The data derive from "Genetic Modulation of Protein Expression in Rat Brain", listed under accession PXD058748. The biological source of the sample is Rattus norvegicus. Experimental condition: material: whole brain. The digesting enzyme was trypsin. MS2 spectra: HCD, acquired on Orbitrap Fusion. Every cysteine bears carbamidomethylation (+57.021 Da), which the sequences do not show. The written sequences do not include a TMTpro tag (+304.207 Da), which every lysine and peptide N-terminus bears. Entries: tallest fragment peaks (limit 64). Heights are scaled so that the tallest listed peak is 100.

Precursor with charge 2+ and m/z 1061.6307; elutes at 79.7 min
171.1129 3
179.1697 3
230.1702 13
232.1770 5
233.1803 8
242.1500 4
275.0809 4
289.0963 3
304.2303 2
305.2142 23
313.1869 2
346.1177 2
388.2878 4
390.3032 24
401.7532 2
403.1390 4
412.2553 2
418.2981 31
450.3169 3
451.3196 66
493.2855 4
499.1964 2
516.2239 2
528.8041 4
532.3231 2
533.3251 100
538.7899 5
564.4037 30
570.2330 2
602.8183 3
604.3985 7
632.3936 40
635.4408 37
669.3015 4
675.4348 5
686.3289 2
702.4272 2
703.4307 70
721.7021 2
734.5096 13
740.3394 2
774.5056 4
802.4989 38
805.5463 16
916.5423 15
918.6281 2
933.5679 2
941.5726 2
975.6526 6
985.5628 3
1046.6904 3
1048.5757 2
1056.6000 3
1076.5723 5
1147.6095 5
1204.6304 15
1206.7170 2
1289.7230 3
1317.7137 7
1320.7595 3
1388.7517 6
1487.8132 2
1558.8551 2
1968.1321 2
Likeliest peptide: IDVAVNCAGIAVAIK (confidence 0.99)
Elemental formula: C82[13C]14H166N20[15N]4O26S; Calculated monoisotopic mass: 2121.2477 Da; Matched intensity: 87%; Bond coverage: 14 of 14; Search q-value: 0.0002; Taxon: Rattus norvegicus
Fragment annotation:
171.11  int(VA)
242.15  int(AGI)
275.08  int(NC)
289.10  int(CAG)
305.21  whole tag
313.19  int(AGIA)
346.12  int(NCA)
390.30  a1
403.14  int(NCAG)
418.30  b1
451.32  y1
533.33  b2
564.40  y2
604.40  a3
632.39  b3
635.44  y3
675.43  a4
703.43  b4
734.51  y4
774.51  a5
802.50  b5
805.55  y5
916.54  b6
918.63  y6
975.65  y7
1046.69  y8
1048.58  a7
1076.57  b7
1147.61  b8
1204.63  b9
1206.72  y9
1289.72  a10
1317.71  b10
1320.76  y10
1388.75  b11
1487.81  b12
1558.86  b13